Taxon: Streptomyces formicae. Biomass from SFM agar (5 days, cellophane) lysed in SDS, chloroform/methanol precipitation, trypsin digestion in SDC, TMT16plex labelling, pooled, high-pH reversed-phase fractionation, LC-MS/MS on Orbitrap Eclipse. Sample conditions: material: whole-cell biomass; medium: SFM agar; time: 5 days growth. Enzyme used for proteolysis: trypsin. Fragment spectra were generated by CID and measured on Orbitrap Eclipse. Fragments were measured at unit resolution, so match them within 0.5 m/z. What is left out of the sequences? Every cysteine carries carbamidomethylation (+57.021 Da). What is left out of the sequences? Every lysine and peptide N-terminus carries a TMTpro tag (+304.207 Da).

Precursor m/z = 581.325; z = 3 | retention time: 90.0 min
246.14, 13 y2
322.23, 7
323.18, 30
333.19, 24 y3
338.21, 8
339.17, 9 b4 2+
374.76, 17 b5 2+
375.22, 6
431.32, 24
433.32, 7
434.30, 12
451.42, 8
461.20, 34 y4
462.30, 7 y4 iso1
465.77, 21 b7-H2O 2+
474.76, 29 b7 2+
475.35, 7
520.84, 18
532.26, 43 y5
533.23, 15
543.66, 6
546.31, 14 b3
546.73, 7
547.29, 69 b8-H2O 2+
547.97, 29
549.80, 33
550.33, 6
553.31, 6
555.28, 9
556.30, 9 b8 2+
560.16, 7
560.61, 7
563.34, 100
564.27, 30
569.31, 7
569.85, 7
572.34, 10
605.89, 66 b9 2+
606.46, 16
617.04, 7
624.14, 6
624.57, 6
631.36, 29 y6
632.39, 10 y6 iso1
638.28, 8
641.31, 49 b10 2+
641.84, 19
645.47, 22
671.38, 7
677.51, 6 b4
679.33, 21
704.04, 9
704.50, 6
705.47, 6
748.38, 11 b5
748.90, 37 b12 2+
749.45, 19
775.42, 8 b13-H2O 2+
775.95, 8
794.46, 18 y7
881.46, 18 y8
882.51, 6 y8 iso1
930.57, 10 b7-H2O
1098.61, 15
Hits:
#1 AAVMALSYVAQSAR 99%
Mods: only the fixed ones
Share of listed intensity explained: 49%
Bonds covered: 10 of 13